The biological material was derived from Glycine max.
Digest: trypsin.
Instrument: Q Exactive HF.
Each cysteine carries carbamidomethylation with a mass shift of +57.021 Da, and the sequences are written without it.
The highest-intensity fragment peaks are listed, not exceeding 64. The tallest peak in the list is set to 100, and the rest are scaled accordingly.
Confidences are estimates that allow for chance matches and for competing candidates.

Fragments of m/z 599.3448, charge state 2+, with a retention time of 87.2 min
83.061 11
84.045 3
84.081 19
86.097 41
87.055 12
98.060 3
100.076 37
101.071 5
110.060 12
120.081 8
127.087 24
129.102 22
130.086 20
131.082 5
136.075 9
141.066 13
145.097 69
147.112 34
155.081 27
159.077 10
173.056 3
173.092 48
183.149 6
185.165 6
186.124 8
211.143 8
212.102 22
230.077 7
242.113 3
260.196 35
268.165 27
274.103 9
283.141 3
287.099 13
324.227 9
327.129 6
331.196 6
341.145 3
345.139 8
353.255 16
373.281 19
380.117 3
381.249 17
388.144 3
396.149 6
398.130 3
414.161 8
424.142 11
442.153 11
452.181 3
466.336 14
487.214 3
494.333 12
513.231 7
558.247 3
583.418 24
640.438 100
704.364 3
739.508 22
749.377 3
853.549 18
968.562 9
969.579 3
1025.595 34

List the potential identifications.
ATGDNVGPLLLK (prob. 99%)

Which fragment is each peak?
147.112 y1, 260.196 y2, 373.281 y3, 583.418 y5, 640.438 y6, 739.508 y7, 853.549 y8, 1025.595 y10, 173.092 b2, 345.139 b4, 558.247 b6, 129.102 y1-H2O, 130.086 y1-NH3, 155.081 b2-H2O, 212.102 b3-H2O, 327.129 b4-H2O, 442.153 b5-NH3, 145.097 a2, 131.082 int(TG-CO), 141.066 int(TG-H2O), 159.077 int(TG), 173.056 int(GD), 183.149 int(PL-CO), 211.143 int(PL), 230.077 int(DN), 268.165 int(GPL), 274.103 int(TGD), 287.099 int(GDN), 324.227 int(PLL), 381.249 int(GPLL), 388.144 int(TGDN), 84.081 immonium K-NH3, 86.097 immonium L/I, 87.055 immonium N

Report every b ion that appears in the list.
b2, b4 and b6.

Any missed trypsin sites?
There are none.

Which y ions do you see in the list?
y1, y2, y3, y5, y6, y7, y8 and y10.